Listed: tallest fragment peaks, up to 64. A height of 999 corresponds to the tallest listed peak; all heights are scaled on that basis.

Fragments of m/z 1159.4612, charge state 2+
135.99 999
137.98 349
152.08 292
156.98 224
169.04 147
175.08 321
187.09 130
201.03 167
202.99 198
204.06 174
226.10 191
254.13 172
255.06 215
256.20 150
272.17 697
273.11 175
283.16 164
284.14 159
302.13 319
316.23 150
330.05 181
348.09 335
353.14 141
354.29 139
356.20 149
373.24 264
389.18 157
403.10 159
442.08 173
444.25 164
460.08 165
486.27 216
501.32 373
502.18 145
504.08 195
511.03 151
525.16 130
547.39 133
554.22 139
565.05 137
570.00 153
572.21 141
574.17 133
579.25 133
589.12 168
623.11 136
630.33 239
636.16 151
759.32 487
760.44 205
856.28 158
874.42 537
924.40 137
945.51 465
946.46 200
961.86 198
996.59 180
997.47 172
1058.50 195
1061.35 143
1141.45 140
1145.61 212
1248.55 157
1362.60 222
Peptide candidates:
  SDVSDIGS[Phospho]DNCSLADEEQTPR, probability 0.80
  SDVS[Phospho]DIGSDNCSLADEEQTPR, probability 0.15
Neutral mass: 2316.908 Da
Peak assignments, taking the likeliest candidate:
m/z 175.08: y1 or a2
m/z 202.99: b2
m/z 254.13: y2-H2O
m/z 272.17: y2
m/z 302.13: b3
m/z 356.20: y3-NH3
m/z 373.24: y3
m/z 389.18: b4
m/z 486.27: b5-H2O
m/z 501.32: y4
m/z 502.18: y4 13C
m/z 504.08: b5
m/z 630.33: y5
m/z 759.32: y6
m/z 760.44: y6 13C
m/z 874.42: y7
m/z 945.51: y8
m/z 946.46: y8 13C
m/z 1058.50: y9
m/z 1145.61: y10
m/z 1248.55: y11
m/z 1362.60: y12

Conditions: The sample was prepared from Mus musculus. Source instrument: Orbitrap Fusion Lumos. Fragment masses are of low resolution, good to about 0.5 m/z.